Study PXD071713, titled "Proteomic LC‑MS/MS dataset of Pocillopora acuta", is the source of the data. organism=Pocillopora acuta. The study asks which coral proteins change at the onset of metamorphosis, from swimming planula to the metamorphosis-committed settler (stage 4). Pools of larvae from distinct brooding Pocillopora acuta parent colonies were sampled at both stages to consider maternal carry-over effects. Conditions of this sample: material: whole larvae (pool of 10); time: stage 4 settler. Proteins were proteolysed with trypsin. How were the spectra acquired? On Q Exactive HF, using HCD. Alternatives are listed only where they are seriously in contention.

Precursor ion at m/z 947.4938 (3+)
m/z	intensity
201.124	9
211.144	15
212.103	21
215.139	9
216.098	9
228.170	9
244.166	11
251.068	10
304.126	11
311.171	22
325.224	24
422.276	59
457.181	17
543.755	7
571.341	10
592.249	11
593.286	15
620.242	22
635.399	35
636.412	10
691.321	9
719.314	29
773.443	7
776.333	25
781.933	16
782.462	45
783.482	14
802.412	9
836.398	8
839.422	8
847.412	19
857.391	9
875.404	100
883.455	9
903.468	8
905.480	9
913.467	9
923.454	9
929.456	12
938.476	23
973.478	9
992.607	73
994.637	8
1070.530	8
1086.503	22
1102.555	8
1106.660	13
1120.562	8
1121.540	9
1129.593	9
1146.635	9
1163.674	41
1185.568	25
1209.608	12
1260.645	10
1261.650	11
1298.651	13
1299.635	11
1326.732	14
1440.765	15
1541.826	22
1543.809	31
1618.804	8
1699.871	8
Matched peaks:
- y2-18, 211.144
- int VPN, 311.171
- b4, 457.181
- b10^2, 543.755
- a5, 592.249
- b11^2, 593.286
- b5, 620.242
- a6, 691.321
- b6, 719.314
- b7, 776.333
- a8, 847.412
- b8-18, 857.391
- b8, 875.404
- b10, 1086.503
- b11, 1185.568
- b22^2, 1209.608
- b12, 1298.651
Interpretation: DFGHYVGVPNVITNYGNPLFGRPPPI [probable]
Modifications: none
Chemical formula: C134H194N34O35
Calculated monoisotopic mass: 2839.4446 Da
Error: +5.3 ppm
Matched intensity: 34%
Bonds covered: 9 of 25
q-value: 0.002
Measured neutral mass: 2839.460 Da
Peptide ends: one end was not made by the enzyme
Residues whose order the peaks leave open: D1-H4, P9-N10, T13-R22, P23-I26